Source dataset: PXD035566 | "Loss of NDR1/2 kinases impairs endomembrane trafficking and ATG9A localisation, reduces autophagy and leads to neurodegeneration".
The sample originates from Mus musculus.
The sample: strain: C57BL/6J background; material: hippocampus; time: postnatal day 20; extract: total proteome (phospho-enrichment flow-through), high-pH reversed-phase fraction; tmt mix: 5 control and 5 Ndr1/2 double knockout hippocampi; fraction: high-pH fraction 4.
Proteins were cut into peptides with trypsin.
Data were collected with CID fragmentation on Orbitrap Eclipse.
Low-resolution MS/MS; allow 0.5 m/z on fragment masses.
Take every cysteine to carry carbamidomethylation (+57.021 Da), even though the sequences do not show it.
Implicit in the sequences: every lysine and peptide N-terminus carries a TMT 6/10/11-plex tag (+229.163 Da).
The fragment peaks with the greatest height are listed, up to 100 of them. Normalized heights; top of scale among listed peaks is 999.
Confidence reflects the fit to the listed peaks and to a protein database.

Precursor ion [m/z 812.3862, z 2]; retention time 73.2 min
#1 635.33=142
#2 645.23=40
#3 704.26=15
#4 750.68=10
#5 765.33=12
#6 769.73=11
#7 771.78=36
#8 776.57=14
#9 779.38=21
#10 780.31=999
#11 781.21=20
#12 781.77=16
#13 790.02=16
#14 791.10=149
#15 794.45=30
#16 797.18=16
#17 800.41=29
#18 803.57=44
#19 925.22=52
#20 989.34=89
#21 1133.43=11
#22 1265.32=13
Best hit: NM[+15.9949]GYYDYISPR
Certainty: 0.90
Lower-ranked matches: none close
Modified residues: oxidation on M2
Molecular formula: C70[13C]4H107N16[15N]O22S
Theoretical neutral mass: 1622.7602 Da
Precursor mass error: -1.4 ppm
Share of listed intensity explained: 13%
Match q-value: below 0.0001
Protein match: 2-oxoglutarate dehydrogenase-like, mitochondrial (Ogdhl, E9Q7L0)
Location: 967-977
Taxon: Mus musculus
Observed mass: 1622.758 Da
Stretches of unproven order: N1-D6, Y7-R11
Peak labels:
635.33,y5+
989.34,b6+